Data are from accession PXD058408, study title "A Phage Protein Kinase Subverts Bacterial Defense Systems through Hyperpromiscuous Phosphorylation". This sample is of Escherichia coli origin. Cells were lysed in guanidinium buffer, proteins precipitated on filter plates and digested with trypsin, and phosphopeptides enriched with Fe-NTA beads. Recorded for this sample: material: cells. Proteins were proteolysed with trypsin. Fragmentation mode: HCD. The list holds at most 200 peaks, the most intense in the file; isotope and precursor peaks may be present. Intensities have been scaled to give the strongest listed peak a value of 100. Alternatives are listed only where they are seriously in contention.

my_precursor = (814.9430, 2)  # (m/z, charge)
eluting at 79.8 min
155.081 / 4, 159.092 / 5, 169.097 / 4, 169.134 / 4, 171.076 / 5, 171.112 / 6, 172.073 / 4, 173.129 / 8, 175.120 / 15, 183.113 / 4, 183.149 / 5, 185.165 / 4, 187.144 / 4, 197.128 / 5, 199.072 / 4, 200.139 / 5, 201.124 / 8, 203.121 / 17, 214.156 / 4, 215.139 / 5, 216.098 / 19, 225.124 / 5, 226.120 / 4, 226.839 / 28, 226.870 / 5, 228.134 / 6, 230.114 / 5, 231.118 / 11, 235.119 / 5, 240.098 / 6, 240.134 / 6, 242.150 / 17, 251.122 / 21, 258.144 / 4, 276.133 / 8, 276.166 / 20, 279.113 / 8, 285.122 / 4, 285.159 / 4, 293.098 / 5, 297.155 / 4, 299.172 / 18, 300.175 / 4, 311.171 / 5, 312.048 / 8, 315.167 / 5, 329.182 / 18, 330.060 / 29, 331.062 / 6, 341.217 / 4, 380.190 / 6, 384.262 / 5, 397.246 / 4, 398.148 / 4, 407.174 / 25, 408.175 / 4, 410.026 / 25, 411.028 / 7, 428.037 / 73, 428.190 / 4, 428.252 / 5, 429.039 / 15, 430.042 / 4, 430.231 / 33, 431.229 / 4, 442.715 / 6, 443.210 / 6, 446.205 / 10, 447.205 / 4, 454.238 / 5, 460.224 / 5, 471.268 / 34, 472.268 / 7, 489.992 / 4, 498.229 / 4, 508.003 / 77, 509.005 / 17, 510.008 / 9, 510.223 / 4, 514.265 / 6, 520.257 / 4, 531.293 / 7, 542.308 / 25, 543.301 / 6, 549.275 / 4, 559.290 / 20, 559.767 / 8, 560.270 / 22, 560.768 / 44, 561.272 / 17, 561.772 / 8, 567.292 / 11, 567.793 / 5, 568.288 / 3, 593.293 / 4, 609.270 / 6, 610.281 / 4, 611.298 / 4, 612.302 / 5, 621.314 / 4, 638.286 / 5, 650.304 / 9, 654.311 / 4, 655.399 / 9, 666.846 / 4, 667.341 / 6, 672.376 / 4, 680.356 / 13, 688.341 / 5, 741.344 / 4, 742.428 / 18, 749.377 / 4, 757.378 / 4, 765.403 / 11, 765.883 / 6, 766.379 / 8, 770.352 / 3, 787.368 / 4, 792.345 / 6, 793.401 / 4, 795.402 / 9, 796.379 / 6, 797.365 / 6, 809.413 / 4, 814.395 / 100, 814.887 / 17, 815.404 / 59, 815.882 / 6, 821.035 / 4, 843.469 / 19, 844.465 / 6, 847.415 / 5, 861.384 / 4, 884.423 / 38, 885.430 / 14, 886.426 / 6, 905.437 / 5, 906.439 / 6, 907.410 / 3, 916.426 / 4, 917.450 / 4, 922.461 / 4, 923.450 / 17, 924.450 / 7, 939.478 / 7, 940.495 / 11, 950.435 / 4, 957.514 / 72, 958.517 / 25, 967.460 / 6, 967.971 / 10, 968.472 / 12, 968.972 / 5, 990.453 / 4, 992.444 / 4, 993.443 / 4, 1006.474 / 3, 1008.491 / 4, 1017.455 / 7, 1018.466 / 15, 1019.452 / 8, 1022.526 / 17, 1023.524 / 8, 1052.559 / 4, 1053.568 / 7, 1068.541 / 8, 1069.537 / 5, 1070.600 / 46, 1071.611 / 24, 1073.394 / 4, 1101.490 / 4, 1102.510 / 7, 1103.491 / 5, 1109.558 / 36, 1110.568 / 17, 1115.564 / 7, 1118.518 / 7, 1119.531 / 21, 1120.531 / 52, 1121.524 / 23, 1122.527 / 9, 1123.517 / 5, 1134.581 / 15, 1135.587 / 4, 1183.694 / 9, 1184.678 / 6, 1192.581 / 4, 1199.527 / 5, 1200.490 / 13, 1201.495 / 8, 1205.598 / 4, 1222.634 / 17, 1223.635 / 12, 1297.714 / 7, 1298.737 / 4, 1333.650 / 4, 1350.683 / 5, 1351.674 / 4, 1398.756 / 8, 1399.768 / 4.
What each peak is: 175.120 (y(1)) | 203.121 (a(2)) | 231.118 (b(2)) | 240.134 (int(APA)) | 297.155 (int(PAQ)) | 311.171 (int(TNL-18)) | 315.167 (int(VTN)) | 329.182 (int(TNL)) | 341.217 (int(NLI)) | 428.190 (b(4)-18) | 428.252 (int(VTNL)) | 446.205 (b(4)) | 447.205 (b(4)+i) | 454.238 (y(4)-17) | 471.268 (y(4)) | 472.268 (y(4)+i) | 531.293 (a(5)) | 542.308 (y(5)) | 559.290 (b(5)) | 655.399 (y(6)) | 672.376 (b(6)) | 742.428 (y(7)) | 843.469 (y(8)) | 940.495 (y(9)-17) | 957.514 (y(9)) | 958.517 (y(9)+i) | 1053.568 (y(10)-17) | 1070.600 (y(10)) | 1071.611 (y(10)+i) | 1183.694 (y(11)) | 1297.714 (y(12)) | 1398.756 (y(13)) | 1399.768 (y(13)+i)
Ranking:
1. MVTNLINTSIAPAQR | very high
PTMs: none
Formula: C69H121N21O22S
Monoisotopic mass: 1627.8716 Da
Precursor mass error: -0.1 ppm
Protein: UPF0352 protein YejL (yejL, P0AD26)
Measured neutral mass: 1627.871 Da
Specificity: one end was not made by the enzyme